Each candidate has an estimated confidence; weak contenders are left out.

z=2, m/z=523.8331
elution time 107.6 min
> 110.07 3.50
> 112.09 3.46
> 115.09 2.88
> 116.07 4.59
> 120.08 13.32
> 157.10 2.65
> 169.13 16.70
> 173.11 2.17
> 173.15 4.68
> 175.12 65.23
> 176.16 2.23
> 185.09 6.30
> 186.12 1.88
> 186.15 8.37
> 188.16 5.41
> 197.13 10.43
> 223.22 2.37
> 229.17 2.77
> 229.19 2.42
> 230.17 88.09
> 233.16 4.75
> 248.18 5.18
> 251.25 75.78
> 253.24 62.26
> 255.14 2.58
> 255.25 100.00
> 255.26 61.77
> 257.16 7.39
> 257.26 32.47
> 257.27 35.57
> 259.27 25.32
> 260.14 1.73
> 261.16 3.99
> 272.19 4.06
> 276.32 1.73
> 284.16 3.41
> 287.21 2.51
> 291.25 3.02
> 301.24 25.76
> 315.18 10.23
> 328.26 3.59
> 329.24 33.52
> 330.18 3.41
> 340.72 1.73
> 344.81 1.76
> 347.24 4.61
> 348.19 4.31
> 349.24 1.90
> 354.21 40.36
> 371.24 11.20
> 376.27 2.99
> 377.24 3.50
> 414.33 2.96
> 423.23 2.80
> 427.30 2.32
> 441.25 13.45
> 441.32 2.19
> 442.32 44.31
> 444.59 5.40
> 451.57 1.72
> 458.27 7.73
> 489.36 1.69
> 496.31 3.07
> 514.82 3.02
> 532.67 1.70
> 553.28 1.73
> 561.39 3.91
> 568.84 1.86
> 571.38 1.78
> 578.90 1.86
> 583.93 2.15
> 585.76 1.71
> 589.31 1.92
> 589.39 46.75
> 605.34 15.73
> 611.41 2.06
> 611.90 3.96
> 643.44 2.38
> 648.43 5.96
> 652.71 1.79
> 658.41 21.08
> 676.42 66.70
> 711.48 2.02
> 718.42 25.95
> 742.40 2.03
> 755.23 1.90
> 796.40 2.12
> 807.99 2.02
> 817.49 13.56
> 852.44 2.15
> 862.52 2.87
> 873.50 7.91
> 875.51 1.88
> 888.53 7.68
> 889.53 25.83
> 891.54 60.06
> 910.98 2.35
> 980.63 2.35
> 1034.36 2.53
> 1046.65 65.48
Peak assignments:
175.12: y1
371.24: y3
458.27: y4
605.34: y5
718.42: y6
329.24: b1
442.32: b2
589.39: b3
676.42: b4
257.16: y2-NH3
354.21: y3-NH3
441.25: y4-NH3
571.38: b3-H2O
658.41: b4-H2O
301.24: a1
414.33: a2
561.39: a3
648.43: a4
514.82: prec-H2O++
1046.65: prec
284.16: int(SPV)
330.18: int(LFS-H2O)
348.19: int(LFS)
112.09: Imm-R-NH3
120.08: Imm-F
230.17: whole tag
Peptide: (+229.16)-VLFSPVR 95%
PTMs: a TMT 6/10/11-plex tag on the N-terminus; Error: +2.8 ppm; Bonds covered: 5 of 6; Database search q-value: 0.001; Protein: Major vault protein (A0A3Q2D114); Precursor neutral mass: 1045.652 Da; Order taken from the database: P5-V6

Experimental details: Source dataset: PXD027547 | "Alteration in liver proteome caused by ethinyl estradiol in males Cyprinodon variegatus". The sample was taken from Cyprinodon variegatus. The study asks how the synthetic estrogen ethinyl estradiol changes the liver proteome of adult male sheepshead minnow. Fish were exposed to 100 ng/L ethinyl estradiol or a DMSO solvent control for 7 days. Five pools per treatment, each of three fish, were labelled in one TMT10-plex set and split into 8 fractions. The sample: run type: fraction series; material: liver; sex: male; TMT mix: 5 ethinyl estradiol 100 ng/L pools and 5 solvent control (DMSO) pools; time: 7 days exposure. The proteins were cleaved with trypsin. These spectra were measured on LTQ Orbitrap Elite.